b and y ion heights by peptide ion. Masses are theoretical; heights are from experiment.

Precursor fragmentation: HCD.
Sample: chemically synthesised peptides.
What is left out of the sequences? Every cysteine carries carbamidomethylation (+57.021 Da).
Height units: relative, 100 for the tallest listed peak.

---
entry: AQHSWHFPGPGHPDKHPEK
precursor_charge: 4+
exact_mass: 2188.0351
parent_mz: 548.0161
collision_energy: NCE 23
peak_mz: [894.401,850.442,747.332,721.862,681.650,670.308,663.987,648.328,618.301,599.802,527.264,517.901,496.230,481.577,447.704,447.207,432.555,425.725,424.194,374.170,373.208,337.162,200.103,147.113]
intensity: [5,5,8,5,7,13,33,100,7,2,2,3,1,6,59,2,15,17,2,16,2,2,8,6]
label: ["b7+","y7+","b6+","y13++","b18+++","b12++","y17+++","y12++","y16+++","y11++","y14+++","b14+++","b8++","y13+++","b7++","b12+++","y12+++","y7++","b4+","b6++","y3+","b3+","b2+","y1+"]

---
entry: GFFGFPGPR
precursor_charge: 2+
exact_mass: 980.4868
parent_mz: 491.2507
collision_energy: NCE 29
peak_mz: [777.404,653.308,630.336,573.314,556.255,426.246,409.187,389.206,352.166,329.193,287.161,272.172,213.627,205.097,175.119]
intensity: [77,1,85,19,1,100,5,6,11,5,6,1,5,29,1]
label: ["y7+","b6+","y6+","y5+","b5+","y4+","b4+","y7++","b3+","y3+","y5++","y2+","y4++","b2+","y1+"]

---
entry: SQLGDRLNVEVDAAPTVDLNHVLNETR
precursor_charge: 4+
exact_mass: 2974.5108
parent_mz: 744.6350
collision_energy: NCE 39
peak_mz: [1507.786,1410.734,1326.665,1309.686,1211.638,1210.617,1112.569,1103.559,1095.591,983.527,982.506,884.458,883.458,868.464,789.915,770.416,754.397,731.405,705.870,657.331,655.347,632.336,605.812,556.788,548.299,519.252,503.267,492.267,491.757,442.733,434.735,405.209,329.182,276.167,216.098,175.119]
intensity: [13,10,6,9,19,28,36,4,28,26,36,29,5,39,3,7,28,44,9,9,19,64,8,5,9,23,2,6,3,5,11,7,9,50,100,25]
label: ["y13+","y12+","b12+","y11+","b11+","y10+","b10+","y20++","y9+","b9+","y8+","b8+","b17++","y7+","y14++","b7+","y13++","y6+","y12++","b6+","y11++","y5+","y10++","b10++","y9++","y4+","y13+++","b9++","y8++","b8++","y7++","y3+","b3+","y2+","b2+","y1+"]

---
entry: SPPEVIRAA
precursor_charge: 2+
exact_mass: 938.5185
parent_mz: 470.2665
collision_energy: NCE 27
peak_mz: [852.494,779.441,755.441,658.388,623.340,529.346,510.256,430.277,426.751,425.743,411.187,390.224,378.224,317.193,282.145,185.092,161.092]
intensity: [1,1,100,9,1,7,1,3,35,1,1,1,23,1,2,26,1]
label: ["y8+","b7+","y7+","y6+","b6+","y5+","b5+","y4+","y8++","b8++","b4+","b7++","y7++","y3+","b3+","b2+","y2+"]

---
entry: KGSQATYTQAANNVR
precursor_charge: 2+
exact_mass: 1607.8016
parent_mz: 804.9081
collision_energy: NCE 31
peak_mz: [1480.714,1434.697,1423.692,1336.660,1335.629,1221.586,1208.602,1137.565,1107.543,1036.517,1036.506,965.469,873.454,837.410,772.406,740.861,736.362,717.852,668.834,668.318,644.347,573.310,573.299,518.762,518.757,502.273,472.251,401.214,388.230,274.187,273.156,186.124,175.119]
intensity: [28,1,11,16,2,1,63,100,6,97,97,10,87,9,45,2,19,1,1,4,37,44,44,1,1,16,21,9,8,7,9,10,19]
label: ["y14+","b14+","y13+","y12+","b13+","b12+","y11+","y10+","b11+","y9+","b10+","b9+","y8+","b8+","y7+","y14++","b7+","b14++","y12++","b13++","y6+","y5+","b6+","y9++","b10++","y4+","b5+","b4+","y3+","y2+","b3+","b2+","y1+"]

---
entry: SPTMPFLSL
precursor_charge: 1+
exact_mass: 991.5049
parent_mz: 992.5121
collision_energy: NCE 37
peak_mz: [576.339,417.180,286.140,219.134,185.092]
intensity: [12,12,100,43,76]
label: ["y5+","b4+","b3+","y2+","b2+"]

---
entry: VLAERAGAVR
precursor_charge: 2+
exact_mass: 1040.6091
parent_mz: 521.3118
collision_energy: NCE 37
peak_mz: [867.505,768.436,697.399,640.378,402.246,345.224,320.692,274.187,175.119]
intensity: [18,62,35,6,23,4,4,4,100]
label: ["b9+","b8+","b7+","b6+","y4+","y3+","b6++","y2+","y1+"]

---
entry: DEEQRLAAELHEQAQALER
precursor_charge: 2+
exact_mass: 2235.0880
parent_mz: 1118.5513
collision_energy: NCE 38
peak_mz: [1578.823,1465.739,1421.666,1394.702,1323.665,1292.623,1194.623,1155.564,1081.538,1061.038,1042.480,1031.495,996.516,944.480,931.995,913.437,910.432,874.914,867.966,842.400,815.437,810.884,789.915,775.366,771.363,711.336,687.378,658.279,646.815,616.341,521.744,502.178,488.283,417.246,374.119,304.162,245.077,175.119]
intensity: [13,24,10,20,11,13,40,22,36,100,41,4,32,27,63,12,18,18,8,8,41,17,3,28,9,28,17,23,8,9,2,4,18,11,12,8,16,82]
label: ["y14+","y13+","b12+","y12+","y11+","b11+","y10+","b10+","y9+","y18++","b9+","b18++","y17++","y8+","y16++","b8+","b16++","b15++","y15++","b7+","y7+","b14++","y14++","b13++","b6+","b12++","y6+","b5+","b11++","y5+","b9++","b4+","y4+","y3+","b3+","y2+","b2+","y1+"]